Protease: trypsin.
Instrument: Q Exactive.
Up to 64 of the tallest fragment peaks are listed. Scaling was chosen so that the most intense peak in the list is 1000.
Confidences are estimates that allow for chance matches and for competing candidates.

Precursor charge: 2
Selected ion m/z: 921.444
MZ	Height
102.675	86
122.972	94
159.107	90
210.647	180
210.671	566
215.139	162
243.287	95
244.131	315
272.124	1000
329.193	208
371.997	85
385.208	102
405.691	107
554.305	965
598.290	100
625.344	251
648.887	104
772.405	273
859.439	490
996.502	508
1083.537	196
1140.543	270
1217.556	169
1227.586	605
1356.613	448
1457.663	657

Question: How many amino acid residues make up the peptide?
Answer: 19 residues in total.

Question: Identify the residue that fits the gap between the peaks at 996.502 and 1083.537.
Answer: The residue mass of serine (S) is 87.032, which matches the gap of 87.035.

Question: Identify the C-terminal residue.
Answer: Arginine, i.e. R.

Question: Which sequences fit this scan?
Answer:
#1 DGVLTESGSHSFAPGAGPR: almost certain, 99%

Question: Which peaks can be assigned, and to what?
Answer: 272.124 [b3], 554.305 [y6], 1457.663 [y15], 1227.586 [y13], 996.502 [y10], 859.439 [y9], 1356.613 [y14], 244.131 [a3], 772.405 [y8], 1140.543 [y12], 625.344 [y7], 329.193 [y3], 1083.537 [y11], 1217.556 [b12], 215.139 [int LT], 385.208 [b4]